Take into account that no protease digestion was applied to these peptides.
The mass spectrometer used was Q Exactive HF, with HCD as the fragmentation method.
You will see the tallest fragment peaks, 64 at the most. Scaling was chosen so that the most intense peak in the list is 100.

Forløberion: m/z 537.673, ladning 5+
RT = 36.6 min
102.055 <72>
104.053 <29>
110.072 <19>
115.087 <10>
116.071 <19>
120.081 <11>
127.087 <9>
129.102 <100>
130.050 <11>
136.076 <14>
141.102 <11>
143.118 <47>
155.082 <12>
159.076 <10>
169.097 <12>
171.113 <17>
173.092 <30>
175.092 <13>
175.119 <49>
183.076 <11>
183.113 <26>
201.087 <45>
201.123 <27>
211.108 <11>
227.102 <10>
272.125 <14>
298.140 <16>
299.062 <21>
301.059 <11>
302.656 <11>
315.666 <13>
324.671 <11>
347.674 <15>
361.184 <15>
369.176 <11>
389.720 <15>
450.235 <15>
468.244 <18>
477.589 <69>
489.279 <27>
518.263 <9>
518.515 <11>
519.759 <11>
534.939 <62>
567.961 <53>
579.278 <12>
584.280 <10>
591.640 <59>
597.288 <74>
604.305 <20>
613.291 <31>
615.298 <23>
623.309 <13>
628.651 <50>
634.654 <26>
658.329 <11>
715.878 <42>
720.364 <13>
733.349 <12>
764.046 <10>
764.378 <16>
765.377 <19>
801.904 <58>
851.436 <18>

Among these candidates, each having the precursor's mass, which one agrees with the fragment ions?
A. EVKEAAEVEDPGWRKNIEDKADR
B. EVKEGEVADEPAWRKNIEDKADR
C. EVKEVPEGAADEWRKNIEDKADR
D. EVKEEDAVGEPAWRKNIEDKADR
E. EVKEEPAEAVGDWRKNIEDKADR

Answer: E

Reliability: high
Peak labels:
175.119 → y1
361.184 → y3
489.279 → y4
604.305 → y5
302.656 → y5++
733.349 → y6
715.878 → y11++
477.589 → y11+++
801.904 → y13++
534.939 → y13+++
851.436 → y14++
567.961 → y14+++
591.640 → y15+++
634.654 → y16+++
658.329 → y17+++
615.298 → b5
211.108 → b2-H2O
468.244 → b4-H2O
597.288 → b5-H2O
347.674 → b6-H2O++
765.377 → b7-H2O
102.055 → a1
201.123 → a2
141.102 → int. PA-CO
143.118 → int. AV-CO
169.097 → int. PA
171.113 → int. AV
173.092 → int. AE-CO
183.076 → int. AE-H2O
201.087 → int. AE
227.102 → int. EP
272.125 → int. AEA
298.140 → int. EPA
369.176 → int. PAEA